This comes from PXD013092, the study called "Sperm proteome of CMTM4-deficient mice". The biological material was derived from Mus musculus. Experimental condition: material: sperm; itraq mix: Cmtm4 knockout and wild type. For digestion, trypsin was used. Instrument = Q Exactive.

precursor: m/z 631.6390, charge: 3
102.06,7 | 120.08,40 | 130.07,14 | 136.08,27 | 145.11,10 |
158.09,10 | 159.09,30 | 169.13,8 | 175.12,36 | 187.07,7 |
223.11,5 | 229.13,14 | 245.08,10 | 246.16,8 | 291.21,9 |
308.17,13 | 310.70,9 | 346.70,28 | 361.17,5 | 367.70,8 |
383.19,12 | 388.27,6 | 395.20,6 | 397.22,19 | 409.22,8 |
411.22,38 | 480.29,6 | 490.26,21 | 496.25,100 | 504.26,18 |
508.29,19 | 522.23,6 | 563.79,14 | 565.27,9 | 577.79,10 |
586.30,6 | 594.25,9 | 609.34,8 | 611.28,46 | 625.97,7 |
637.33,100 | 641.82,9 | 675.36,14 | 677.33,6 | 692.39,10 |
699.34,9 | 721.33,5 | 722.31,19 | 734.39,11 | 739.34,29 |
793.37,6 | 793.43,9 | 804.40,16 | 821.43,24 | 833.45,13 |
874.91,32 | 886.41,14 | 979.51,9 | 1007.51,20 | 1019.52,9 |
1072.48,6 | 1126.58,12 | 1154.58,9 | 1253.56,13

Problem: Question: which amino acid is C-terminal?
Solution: The residue is arginine (R).

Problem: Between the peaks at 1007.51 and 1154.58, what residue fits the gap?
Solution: The interval measures 147.07 and matches phenylalanine (F), residue mass 147.07.

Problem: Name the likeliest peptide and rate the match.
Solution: [iTRAQ4plex]-YLRDEWFQN[Deamidated]SYAR
Estimated probability: 99%

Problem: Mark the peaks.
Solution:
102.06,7 imm E | 120.08,40 imm F | 130.07,14 ? | 136.08,27 imm Y | 145.11,10 tag ion |
158.09,10 y1-NH3 | 159.09,30 imm W | 169.13,8 ? | 175.12,36 y1 | 187.07,7 ? |
223.11,5 ? | 229.13,14 y2-NH3 | 245.08,10 int DE | 246.16,8 y2 | 291.21,9 ? |
308.17,13 b1 | 310.70,9 ? | 346.70,28 b4^2 | 361.17,5 y6-H2O^2 | 367.70,8 ? |
383.19,12 ? | 388.27,6 ? | 395.20,6 ? | 397.22,19 ? | 409.22,8 y3 |
411.22,38 b5^2 | 480.29,6 ? | 490.26,21 ? | 496.25,100 y4 | 504.26,18 b6^2 |
508.29,19 ? | 522.23,6 ? | 563.79,14 ? | 565.27,9 ? | 577.79,10 b7^2 |
586.30,6 ? | 594.25,9 y5-NH3 | 609.34,8 ? | 611.28,46 y5 | 625.97,7 prec-NH3^3 |
637.33,100 ? | 641.82,9 b8^2 | 675.36,14 b4-NH3 | 677.33,6 ? | 692.39,10 b4 |
699.34,9 b9^2 | 721.33,5 y6-H2O | 722.31,19 y6-NH3 | 734.39,11 ? | 739.34,29 y6 |
793.37,6 y12^2 | 793.43,9 a5 | 804.40,16 b5-NH3 | 821.43,24 b5 | 833.45,13 ? |
874.91,32 ? | 886.41,14 y7 | 979.51,9 a6 | 1007.51,20 b6 | 1019.52,9 ? |
1072.48,6 y8 | 1126.58,12 a7 | 1154.58,9 b7 | 1253.56,13 ?

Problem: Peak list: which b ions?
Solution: b1, b4, b5, b6, b7, b8 and b9.

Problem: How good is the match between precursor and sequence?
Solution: Referenced to the computed m/z of 631.6398, the error is -1.2 ppm.

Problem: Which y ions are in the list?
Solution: y1, y2, y3, y4, y5, y6, y7, y8 and y12.